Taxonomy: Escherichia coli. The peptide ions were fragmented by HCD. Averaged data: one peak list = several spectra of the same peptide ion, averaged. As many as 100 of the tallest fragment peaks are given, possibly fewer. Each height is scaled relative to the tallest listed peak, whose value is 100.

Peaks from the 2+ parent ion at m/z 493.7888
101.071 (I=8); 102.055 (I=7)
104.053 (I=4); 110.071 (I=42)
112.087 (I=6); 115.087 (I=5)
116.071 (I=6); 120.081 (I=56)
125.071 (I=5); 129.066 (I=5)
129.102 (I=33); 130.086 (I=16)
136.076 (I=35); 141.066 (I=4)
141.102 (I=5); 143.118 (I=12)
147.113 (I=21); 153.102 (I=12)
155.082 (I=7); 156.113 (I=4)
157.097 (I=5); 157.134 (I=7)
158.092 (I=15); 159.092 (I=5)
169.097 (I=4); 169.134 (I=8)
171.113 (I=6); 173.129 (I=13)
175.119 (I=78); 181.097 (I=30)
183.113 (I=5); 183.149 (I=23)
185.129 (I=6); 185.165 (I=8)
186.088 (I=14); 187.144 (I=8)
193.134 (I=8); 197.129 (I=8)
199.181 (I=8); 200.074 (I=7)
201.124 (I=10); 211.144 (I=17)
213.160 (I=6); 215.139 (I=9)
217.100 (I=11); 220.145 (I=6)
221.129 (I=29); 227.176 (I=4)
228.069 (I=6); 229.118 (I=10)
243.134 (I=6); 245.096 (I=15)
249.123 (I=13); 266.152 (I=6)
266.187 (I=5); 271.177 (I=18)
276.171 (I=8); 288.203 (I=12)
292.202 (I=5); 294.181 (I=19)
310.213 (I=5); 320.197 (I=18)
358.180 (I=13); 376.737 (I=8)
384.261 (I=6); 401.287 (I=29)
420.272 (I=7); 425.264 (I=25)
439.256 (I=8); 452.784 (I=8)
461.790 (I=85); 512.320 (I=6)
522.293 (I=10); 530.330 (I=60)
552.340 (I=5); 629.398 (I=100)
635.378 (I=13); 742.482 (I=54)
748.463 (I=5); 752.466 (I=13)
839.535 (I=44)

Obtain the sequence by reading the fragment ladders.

From precursor m/z 493.7888 and charge 2+, the neutral mass comes to 985.563 Da.

Reading from the C-terminal end, the y series starts at water plus a proton (19.018):
y1 175.119: +156.101 = R
y2 288.203: +113.084 = L/I
y3 401.287: +113.084 = L/I
y4 530.330: +129.043 = E
y5 629.398: +99.068 = V
y6 742.482: +113.084 = L/I
y7 839.535: +97.053 = P
Subtracting the last y ion from MH+: 147.04 = M(+15.99)

The b-ion series, read from the N-terminus, with a start of 1.007 (one proton):
b2 245.096: +244.089 = tentatively D + E, or M(+15.99) + P, order unknown
b3 358.180: +113.084 = L/I

Matched peptide: M(ox)PLVEIIR. Calculated mass: 985.563 Da. The masses do not tell L from I, so that choice is not read from the ladders.

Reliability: 0.99
Labelled peaks: 102.06 is imm(E); 104.05 is imm(M); 112.09 is imm(R-NH3); 158.09 is y1-NH3; 175.12 is y1; 181.10 is b2-CH4SO; 217.10 is a2; 245.10 is b2; 271.18 is y2-NH3; 288.20 is y2; 294.18 is b3-CH4SO; 310.21 is int(PLV); 358.18 is b3; 384.26 is y3-NH3; 401.29 is y3; 420.27 is y7++; 439.26 is int(PLVE); 461.79 is precursor-CH4SO++; 512.32 is y4-H2O; 522.29 is b5-CH4SO; 530.33 is y4; 552.34 is int(PLVEI); 629.40 is y5; 635.38 is b6-CH4SO; 742.48 is y6; 748.46 is b7-CH4SO; 839.54 is y7